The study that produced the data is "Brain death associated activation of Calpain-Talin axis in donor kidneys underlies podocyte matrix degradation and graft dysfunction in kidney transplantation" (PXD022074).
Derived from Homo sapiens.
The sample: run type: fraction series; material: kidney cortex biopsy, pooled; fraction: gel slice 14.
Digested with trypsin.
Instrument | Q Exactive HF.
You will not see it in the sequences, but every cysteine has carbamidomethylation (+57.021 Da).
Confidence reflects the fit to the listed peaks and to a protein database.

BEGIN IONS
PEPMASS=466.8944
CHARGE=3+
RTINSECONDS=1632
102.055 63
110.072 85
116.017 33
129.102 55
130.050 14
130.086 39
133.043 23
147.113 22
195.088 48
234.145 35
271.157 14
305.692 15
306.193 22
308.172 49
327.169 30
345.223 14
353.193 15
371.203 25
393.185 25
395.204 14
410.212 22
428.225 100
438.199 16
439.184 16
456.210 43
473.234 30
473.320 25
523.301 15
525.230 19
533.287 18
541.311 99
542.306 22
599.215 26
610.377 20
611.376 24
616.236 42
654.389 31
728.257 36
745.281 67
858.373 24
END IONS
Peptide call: (+26)-KGDECELLGHSK (85%)
PTMs: an acetaldehyde adduct on the N-terminus
Theoretical neutral mass: 1397.6609 Da
Precursor mass error: +0.3 ppm
Share of listed intensity explained: 79%
Protein match: Elongation factor Tu, mitochondrial (TUFM, P49411)
Protein positions: 289-300
Observed mass: 1397.661 Da
Fragment ions: [(147.113, "y1"), (234.145, "y2"), (371.203, "y3"), (428.225, "y4"), (541.311, "y5"), (271.157, "y5 2+"), (654.389, "y6"), (327.169, "b3"), (456.210, "b4"), (616.236, "b5"), (745.281, "b6"), (858.373, "b7"), (129.102, "y1-H2O"), (130.086, "y1-NH3"), (353.193, "y3-H2O"), (410.212, "y4-H2O"), (523.301, "y5-H2O"), (438.199, "b4-H2O"), (439.184, "b4-NH3"), (599.215, "b5-NH3"), (728.257, "b6-NH3"), (195.088, "internal GH"), (308.172, "internal LGH"), (395.204, "internal LGHS"), (102.055, "immonium E"), (110.072, "immonium H"), (133.043, "immonium C(cam)")]